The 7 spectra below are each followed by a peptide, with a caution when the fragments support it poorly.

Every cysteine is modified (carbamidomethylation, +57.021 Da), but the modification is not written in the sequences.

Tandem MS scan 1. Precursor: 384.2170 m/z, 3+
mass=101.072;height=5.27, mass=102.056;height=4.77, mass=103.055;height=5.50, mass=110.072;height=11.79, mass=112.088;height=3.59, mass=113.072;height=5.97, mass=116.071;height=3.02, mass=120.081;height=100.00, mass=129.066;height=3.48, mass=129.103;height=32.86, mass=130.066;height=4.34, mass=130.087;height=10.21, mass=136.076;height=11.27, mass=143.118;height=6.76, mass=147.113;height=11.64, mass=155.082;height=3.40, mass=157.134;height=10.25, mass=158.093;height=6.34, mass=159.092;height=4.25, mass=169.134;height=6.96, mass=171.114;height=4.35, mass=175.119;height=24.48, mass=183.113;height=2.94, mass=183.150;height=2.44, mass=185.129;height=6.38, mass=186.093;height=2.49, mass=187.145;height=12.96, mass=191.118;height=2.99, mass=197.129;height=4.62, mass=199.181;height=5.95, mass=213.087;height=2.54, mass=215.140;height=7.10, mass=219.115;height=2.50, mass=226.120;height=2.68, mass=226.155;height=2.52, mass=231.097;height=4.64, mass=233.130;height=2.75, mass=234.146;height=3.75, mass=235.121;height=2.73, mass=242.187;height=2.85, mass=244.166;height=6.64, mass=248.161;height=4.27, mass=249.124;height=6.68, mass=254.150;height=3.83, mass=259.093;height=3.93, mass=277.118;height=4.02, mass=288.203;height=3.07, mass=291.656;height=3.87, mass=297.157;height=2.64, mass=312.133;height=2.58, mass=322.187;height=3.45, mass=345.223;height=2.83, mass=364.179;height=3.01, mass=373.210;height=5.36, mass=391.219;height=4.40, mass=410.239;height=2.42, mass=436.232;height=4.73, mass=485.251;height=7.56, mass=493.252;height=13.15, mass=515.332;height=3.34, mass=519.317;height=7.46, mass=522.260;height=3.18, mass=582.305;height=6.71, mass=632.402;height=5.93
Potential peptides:
  FEEIIKE(+14.02)TK | 75%
Ion assignments: y1 147.113; y2 248.161; y3 391.219; y4 519.317; y5 632.402; b2 277.118; y1-H2O 129.103; y1-NH3 130.087; y2-NH3^2 116.071; y3-H2O 373.210; a2 249.124; immonium E 102.056; immonium F 120.081

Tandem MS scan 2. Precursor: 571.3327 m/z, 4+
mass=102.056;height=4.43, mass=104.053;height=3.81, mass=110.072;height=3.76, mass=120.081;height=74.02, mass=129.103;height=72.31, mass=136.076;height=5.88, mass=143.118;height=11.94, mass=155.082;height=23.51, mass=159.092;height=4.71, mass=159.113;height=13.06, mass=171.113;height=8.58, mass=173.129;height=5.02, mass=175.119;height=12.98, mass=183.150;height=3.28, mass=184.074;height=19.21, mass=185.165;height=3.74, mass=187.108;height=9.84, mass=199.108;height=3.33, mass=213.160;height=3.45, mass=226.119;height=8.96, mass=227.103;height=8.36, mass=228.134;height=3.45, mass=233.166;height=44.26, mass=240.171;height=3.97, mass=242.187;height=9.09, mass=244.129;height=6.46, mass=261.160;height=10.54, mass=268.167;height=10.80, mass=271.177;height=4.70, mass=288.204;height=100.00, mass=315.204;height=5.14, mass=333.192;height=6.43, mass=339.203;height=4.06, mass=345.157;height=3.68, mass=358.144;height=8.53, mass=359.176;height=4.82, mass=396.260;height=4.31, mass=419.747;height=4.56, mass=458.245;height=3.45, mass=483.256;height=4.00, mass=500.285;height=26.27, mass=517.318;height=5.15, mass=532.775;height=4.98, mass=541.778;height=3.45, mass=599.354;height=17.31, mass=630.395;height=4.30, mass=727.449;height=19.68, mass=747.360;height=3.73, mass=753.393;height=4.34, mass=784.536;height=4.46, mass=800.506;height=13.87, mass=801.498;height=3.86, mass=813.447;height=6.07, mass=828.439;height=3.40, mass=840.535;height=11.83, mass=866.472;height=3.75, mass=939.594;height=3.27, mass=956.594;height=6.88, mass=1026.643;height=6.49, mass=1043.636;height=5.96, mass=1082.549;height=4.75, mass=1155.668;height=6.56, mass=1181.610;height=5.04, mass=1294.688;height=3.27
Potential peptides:
  IFPGIKPEMIESVLKVPDLR as its M+1 isotope | 99%
Modifications: none | From protein: asparaginase (NCU03768, V5ILF4)
Ion assignments: y1 175.119; y2 288.204; y4 500.285; y5 599.354; y6 727.449; y7 840.535; y8 939.594; y9 1026.643; y10 1155.668; y14^2 813.447; b2 261.160; y2-NH3 271.177; y4-NH3 483.256; a2 233.166; int GI-CO 143.118; int PG 155.082; int SV-CO 159.113; int GI 171.113; int VL-CO 185.165; int SV 187.108; int PE-CO 199.108; int VL 213.160; int PE 227.103; int IK 242.187; int PGI 268.167; int PEM 358.144; int PGIK 396.260; immonium E 102.056; immonium M 104.053; immonium F 120.081

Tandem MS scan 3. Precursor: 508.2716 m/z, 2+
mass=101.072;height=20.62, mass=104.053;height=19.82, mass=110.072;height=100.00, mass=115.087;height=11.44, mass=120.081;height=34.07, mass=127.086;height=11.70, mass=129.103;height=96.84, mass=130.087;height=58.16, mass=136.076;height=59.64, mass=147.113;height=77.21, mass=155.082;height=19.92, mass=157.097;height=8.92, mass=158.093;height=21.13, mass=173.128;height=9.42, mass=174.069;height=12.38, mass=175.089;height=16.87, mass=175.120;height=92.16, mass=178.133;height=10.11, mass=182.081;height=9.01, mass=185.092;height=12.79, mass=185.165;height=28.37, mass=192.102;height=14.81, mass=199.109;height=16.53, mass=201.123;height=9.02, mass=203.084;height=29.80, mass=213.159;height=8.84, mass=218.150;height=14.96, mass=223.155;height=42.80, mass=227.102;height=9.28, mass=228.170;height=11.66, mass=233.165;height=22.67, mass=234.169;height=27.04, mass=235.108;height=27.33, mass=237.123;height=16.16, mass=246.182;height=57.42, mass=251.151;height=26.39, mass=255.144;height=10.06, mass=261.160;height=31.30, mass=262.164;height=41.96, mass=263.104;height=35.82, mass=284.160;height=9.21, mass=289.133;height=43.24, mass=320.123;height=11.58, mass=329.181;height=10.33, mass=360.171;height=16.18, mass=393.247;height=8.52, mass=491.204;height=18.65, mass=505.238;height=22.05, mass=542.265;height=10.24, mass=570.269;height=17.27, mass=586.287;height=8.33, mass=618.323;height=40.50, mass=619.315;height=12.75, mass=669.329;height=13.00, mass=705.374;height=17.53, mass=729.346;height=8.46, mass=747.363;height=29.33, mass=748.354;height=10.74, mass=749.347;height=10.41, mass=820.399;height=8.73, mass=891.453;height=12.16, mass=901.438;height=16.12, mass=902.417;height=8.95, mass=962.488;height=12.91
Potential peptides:
  HLDGFVQAK as its M+1 isotope | 98%
Modifications: none | From protein: Multiple RNA-binding domain-containing protein 1 (mrd-1, Q7SG09)
Ion assignments: y1 147.113; y2 218.150; b2 251.151; b5 570.269; b6 669.329; y1-H2O 129.103; y1-NH3 130.087; y2-NH3 201.123; y3-NH3 329.181; y7-NH3 747.363; a2 223.155; int DGF 320.123; immonium Q 101.072; immonium H 110.072; immonium F 120.081

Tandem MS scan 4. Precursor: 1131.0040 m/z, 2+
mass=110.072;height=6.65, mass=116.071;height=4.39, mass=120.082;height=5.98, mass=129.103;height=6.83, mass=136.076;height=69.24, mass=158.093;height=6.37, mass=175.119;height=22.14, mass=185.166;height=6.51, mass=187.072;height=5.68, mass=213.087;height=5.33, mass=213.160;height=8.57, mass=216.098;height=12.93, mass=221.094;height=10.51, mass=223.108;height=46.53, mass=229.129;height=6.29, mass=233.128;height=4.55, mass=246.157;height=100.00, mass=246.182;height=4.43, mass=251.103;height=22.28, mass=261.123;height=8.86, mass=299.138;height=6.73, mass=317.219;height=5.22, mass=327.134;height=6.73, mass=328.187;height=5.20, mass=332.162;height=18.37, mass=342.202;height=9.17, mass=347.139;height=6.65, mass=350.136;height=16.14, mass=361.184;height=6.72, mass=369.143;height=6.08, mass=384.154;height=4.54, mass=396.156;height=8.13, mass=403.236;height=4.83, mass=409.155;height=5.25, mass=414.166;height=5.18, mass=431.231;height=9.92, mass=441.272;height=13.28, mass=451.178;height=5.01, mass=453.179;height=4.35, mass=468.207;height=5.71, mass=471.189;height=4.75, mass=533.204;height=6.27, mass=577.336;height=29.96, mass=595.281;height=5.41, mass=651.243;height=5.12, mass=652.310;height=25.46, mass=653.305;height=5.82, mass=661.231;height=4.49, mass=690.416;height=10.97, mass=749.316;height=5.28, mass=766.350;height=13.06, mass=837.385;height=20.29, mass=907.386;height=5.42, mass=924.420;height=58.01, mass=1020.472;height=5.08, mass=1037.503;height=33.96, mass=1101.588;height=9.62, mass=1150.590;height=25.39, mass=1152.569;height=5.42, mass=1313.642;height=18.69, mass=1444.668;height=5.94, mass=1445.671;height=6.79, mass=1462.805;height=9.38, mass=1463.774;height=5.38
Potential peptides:
  SYYGETNMYLLSANGSFDAR as its M+2 isotope | 80%
  SYYGETN(+0.98)MYLLSANGSFDAR as its M+1 isotope | 20%
The extra dalton could be deamidation or an isotope peak.
From protein: Eukaryotic translation initiation factor 2A (NCU06099, Q7S5I8)
Ion assignments (best match): y1 175.119; y2 246.157; y3 361.184; y5 595.281; y6 652.310; y7 766.350; y8 837.385; y9 924.420; y10 1037.503; y11 1150.590; y12 1313.642; b2 251.103; b3 414.166; b4 471.189; y1-NH3 158.093; y2-NH3 229.129; y7-NH3 749.316; y9-NH3 907.386; y10-NH3 1020.472; b3-H2O 396.156; b4-H2O 453.179; a2 223.108; int GE 187.072; int TN 216.098; int YG 221.094; int YY-CO 299.138; int YY 327.134; int TNM 347.139; int YGE 350.136; int YYG 384.154; int NMY 409.155; immonium F 120.082; immonium Y 136.076

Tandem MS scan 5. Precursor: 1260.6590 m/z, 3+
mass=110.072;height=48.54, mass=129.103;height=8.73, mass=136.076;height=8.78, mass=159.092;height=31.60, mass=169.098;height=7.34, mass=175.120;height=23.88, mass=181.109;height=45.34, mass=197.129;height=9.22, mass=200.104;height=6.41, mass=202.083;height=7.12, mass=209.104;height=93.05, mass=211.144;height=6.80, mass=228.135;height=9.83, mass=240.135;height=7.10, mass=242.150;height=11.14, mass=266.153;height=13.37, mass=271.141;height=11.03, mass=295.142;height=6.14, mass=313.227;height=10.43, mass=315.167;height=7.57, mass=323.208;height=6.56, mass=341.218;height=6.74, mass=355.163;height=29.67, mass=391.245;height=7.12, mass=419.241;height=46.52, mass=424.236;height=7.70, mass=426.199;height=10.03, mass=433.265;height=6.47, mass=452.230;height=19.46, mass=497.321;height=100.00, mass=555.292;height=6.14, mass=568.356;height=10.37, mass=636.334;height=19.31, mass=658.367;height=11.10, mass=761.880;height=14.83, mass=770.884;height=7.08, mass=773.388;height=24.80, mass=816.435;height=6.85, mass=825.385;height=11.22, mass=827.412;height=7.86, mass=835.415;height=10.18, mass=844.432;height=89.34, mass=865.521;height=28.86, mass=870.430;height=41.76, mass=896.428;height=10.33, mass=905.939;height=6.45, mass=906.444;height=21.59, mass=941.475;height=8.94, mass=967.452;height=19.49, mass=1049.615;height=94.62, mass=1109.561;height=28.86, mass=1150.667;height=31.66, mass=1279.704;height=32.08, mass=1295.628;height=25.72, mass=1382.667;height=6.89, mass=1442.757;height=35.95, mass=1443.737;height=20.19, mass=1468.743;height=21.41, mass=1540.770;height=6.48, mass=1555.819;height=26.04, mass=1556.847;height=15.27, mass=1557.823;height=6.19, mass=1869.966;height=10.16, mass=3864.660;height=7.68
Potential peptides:
  HAPLPAADAPPAWSSAQAAVSNILYETPSPSLAPPKR as its M+1 isotope | 60%
  HAPLPAADAPPAWSSAQAAVSN(+0.98)ILYETPSPSLAPPKR | 35%
The extra dalton could be deamidation or an isotope peak.
From protein: Acetolactate synthase small subunit (ilv-4, Q1K5I3)
Ion assignments (best match): y1 175.120; y4 497.321; y5 568.356; y6^2 341.218; y8 865.521; y8^2 433.265; y10 1049.615; y11 1150.667; y12 1279.704; y13 1442.757; y14 1555.819; b2 209.104; b4 419.241; b7 658.367; b8 773.388; b9 844.432; b10 941.475; b12 1109.561; b12^2 555.292; b13 1295.628; b14 1382.667; b16 1540.770; b16^2 770.884; b18^2 870.430; b19^2 905.939; b16-H2O^2 761.880; a2 181.109; a4 391.245; a9 816.435; int AP 169.098; int AQ 200.104; int SN 202.083; int PL 211.144; int NI 228.135; int PAA 240.135; int AAV 242.150; int AQA 271.141; int SNI 315.167; int PPK 323.208; int PAAD 355.163; int PAADA 426.199; int PPAW 452.230; immonium H 110.072; immonium Y 136.076; immonium W 159.092; b19^2 13C 906.444

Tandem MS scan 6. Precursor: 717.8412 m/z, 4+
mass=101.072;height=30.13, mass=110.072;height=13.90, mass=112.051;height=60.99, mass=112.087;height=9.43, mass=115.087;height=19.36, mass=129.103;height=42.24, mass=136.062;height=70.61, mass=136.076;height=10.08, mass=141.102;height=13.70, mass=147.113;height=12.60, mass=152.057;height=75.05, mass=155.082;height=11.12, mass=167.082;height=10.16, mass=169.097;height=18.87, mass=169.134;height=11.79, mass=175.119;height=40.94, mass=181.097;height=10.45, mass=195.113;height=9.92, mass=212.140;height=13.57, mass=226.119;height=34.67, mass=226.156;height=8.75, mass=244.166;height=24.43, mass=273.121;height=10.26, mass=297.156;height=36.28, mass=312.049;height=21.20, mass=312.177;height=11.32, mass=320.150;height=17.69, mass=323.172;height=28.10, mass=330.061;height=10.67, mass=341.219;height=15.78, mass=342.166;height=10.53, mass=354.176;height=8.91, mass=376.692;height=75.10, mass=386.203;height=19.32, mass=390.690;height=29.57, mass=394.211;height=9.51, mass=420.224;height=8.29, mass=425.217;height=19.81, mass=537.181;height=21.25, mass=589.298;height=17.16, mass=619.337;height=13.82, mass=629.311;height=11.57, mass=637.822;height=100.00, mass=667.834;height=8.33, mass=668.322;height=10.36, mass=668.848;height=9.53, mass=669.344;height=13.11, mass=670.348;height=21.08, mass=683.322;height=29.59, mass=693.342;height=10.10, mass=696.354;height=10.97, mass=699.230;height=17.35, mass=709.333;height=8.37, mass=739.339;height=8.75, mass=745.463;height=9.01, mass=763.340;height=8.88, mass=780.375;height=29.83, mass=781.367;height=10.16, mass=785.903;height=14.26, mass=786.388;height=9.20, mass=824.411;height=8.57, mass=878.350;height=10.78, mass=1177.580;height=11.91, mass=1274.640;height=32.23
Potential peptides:
  LPSANMS(+79.97)PPPPQPAQPPQQQQQQHR as its M+1 isotope | 60%
  LPS(+79.97)ANMSPPPPQPAQPPQQQQQQHR as its M+1 isotope | 25%
Too few site-determining ions to place the modification firmly.
From protein: MADS-box MEF2 type transcription factor MIG1 (NCU02558, Q7SHQ7)
Ion assignments (best match): y1 175.119; y2 312.177; y5 696.354; y6 824.411; y9 1177.580; y9^2 589.298; y10 1274.640; y10^2 637.822; y13^2 785.903; b8 878.350; y10-NH3^2 629.311; y11-NH3^2 693.342; b7-H3PO4 683.322; b8-H3PO4 780.375; int SAN 273.121; int QPA 297.156; int PPQ 323.172; int PQQ 354.176; int PQPA 394.211; int PPPQ 420.224; int QPAQ 425.217; immonium Q 101.072; immonium H 110.072; immonium R-NH3 112.087

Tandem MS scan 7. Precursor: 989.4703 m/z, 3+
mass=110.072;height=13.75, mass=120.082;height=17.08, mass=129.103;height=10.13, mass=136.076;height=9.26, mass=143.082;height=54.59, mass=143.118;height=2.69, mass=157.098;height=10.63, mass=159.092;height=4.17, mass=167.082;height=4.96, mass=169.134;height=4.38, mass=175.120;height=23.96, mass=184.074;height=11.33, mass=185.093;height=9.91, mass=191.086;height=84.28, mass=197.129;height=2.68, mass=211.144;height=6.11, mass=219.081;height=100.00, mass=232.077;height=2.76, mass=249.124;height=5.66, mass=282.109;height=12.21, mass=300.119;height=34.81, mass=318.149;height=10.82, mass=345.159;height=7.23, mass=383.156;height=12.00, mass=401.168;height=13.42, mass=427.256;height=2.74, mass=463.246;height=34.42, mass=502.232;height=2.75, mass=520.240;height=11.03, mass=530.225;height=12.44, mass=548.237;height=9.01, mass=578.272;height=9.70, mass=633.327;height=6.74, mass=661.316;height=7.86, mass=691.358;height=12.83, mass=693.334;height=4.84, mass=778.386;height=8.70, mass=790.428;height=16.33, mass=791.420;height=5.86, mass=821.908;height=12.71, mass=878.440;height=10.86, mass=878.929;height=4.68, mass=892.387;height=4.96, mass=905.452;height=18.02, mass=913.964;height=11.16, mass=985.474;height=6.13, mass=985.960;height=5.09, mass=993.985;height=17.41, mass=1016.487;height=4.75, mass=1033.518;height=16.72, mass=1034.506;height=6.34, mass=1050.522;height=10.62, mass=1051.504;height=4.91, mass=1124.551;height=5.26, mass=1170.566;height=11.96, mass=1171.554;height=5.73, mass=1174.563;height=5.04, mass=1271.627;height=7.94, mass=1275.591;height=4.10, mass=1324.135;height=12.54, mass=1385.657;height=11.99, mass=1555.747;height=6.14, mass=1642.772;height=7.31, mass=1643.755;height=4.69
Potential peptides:
  SMVPSDTFLCALSGINTHQDVLDCKR as its M+2 isotope | 99%
Modifications: only the fixed ones | From protein: Multifunctional tryptophan biosynthesis protein (trp-1, P00908)
Ion assignments: y1 175.120; y3 463.246; y4 578.272; y5 691.358; y6 790.428; y7 905.452; y8 1033.518; y9 1170.566; y10 1271.627; y11 1385.657; y11^2 693.334; y13 1555.747; y13^2 778.386; y14 1642.772; y14^2 821.908; y15^2 878.440; y16^2 913.964; y17^2 993.985; y18^2 1050.522; y20^2 1174.563; y22^2 1275.591; y23^2 1324.135; b2 219.081; b3 318.149; b5 502.232; y8-NH3 1016.487; y17-NH3^2 985.474; a2 191.086; int PS-CO 157.098; int PS-H2O 167.082; int VP-CO 169.134; int PS 185.093; int VP 197.129; int CA 232.077; int TF 249.124; int PSD-H2O 282.109; int PSD 300.119; int LCA 345.159; int PSDT 401.168; int PSDTF 548.237; int PSDTFL 661.316; immonium H 110.072; immonium F 120.082

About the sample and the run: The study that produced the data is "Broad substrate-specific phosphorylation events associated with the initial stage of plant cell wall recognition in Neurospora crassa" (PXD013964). Biological source: Neurospora crassa. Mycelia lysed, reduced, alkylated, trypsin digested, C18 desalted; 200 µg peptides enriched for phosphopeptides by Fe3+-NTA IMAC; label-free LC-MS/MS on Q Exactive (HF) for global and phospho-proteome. The peptides come from proteins digested with trypsin.